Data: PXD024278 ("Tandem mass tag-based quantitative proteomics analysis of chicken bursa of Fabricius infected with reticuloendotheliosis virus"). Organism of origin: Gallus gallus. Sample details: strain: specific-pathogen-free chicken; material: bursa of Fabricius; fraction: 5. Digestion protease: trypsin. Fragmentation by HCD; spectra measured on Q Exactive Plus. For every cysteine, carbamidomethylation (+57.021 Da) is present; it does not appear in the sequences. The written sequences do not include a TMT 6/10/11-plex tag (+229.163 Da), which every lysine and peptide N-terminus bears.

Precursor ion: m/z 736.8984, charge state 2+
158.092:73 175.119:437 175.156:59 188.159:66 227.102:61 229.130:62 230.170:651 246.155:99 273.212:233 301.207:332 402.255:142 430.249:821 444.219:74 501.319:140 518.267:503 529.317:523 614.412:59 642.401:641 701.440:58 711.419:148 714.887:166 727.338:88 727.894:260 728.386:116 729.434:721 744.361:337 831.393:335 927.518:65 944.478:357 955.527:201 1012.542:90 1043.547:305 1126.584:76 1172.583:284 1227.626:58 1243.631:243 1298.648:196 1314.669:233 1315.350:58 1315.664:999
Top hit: AEVLSPEGNTAR (confidence 99%)
Theoretical neutral mass: 1471.7834 Da
Intensity explained: 79%
Backbone bonds with an ion: 10 of 11
From protein: Ovostatin (OVSTL, A0A8V0ZTX8)
Organism: Gallus gallus
Fragment assignments: 158.092: y1-NH3 | 175.119: y1 | 227.102: internal PE | 229.130: y2-NH3 | 230.170: cleaved tag | 246.155: y2 | 273.212: a1 | 301.207: b1 | 402.255: a2 | 430.249: b2 | 444.219: y4-NH3 | 501.319: a3 | 518.267: y5 | 529.317: b3 | 642.401: b4 | 701.440: a5 | 711.419: b5-H2O | 727.338: y7-NH3 | 727.894: prec-H2O²⁺ | 728.386: prec-NH3²⁺ | 729.434: b5 | 744.361: y7 | 831.393: y8 | 944.478: y9 | 955.527: b7 | 1012.542: b8 | 1043.547: y10 | 1126.584: b9 | 1172.583: y11